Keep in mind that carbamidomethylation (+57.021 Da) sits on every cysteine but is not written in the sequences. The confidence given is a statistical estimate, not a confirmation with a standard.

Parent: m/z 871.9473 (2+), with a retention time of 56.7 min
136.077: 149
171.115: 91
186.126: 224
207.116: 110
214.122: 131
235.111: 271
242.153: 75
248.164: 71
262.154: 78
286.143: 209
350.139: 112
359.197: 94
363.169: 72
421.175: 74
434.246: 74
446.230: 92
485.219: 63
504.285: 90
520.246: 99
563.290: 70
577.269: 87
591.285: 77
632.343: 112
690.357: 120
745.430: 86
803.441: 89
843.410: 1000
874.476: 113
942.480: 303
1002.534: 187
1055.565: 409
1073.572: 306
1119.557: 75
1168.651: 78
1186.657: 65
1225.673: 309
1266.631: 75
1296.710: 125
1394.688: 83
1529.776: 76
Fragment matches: 262.154 is y(2) | 504.285 is y(4) | 632.343 is y(5) | 745.430 is y(6) | 874.476 is y(7) | 1002.534 is y(8) | 1073.572 is y(9) | 1186.657 is y(10) | 1529.776 is y(13) | 214.122 is b(2) | 1055.565 is y(9)-H2O | 1168.651 is y(10)-H2O | 186.126 is a(2)
Best match: NVNDNLAQEIQELSR (firm, 99%)
Modified residues: none | Chemical formula: C71H119N23O28 | Theoretical neutral mass: 1741.8595 Da | Precursor mass error: +11.8 ppm | Backbone bonds with an ion: 9 of 14 | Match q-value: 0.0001 | Source protein: Cell division protein FtsL (ftsL, A0AAW9JUA3) | Location: 86-100 | Protein's organism: Carnobacterium maltaromaticum | Observed mass: 1741.880 Da | Residues the ladder does not order: N1-V2, N3-N5, E12-L13, S14-R15
Apparently also in the isolation window: YAIGAFNTNNLEWTK, 2+, precursor 871.45. Ions: 235.111 is b(2) | 248.164 is y(2) | 434.246 is y(3) | 563.290 is y(4) | 1119.557 is y(9) | 1266.631 is y(10) | 1394.688 is y(12)

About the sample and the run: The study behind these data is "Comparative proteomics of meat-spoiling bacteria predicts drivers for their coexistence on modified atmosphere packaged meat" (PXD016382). Recorded for this sample: material: bacterial cells; medium: meat simulation medium; time: exponential growth phase. Protease used: trypsin. Recorded with HCD fragmentation (instrument: Q Exactive HF-X).